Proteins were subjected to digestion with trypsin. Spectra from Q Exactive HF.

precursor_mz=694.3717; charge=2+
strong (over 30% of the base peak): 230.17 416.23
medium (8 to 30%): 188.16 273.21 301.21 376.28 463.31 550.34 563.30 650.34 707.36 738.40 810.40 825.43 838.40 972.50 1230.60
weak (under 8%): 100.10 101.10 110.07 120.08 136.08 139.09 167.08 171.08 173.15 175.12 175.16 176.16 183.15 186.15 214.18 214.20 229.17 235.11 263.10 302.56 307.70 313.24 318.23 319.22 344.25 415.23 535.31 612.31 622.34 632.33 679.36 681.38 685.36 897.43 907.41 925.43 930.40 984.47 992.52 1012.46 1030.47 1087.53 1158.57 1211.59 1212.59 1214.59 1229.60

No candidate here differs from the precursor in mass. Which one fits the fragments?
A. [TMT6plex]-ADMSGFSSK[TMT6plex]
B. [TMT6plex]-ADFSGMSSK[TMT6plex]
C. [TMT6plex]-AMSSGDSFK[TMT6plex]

Option: B; peptide: [TMT6plex]-ADFSGMSSK[TMT6plex].

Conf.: very high, 99%
Marked peaks: 376.28 [y1], 463.31 [y2], 550.34 [y3], 681.38 [y4], 738.40 [y5], 825.43 [y6], 972.50 [y7], 1087.53 [y8], 301.21 [b1], 416.23 [b2], 563.30 [b3], 650.34 [b4], 707.36 [b5], 838.40 [b6], 925.43 [b7], 1012.46 [b8], 632.33 [b4-H2O], 907.41 [b7-H2O], 273.21 [a1], 535.31 [a3], 622.34 [a4], 679.36 [a5], 810.40 [a6], 897.43 [a7], 984.47 [a8], 685.36 [parent-H2O(2+)], 235.11 [int FS], 263.10 [int DF], 120.08 [imm(F)], 230.17 [whole tag]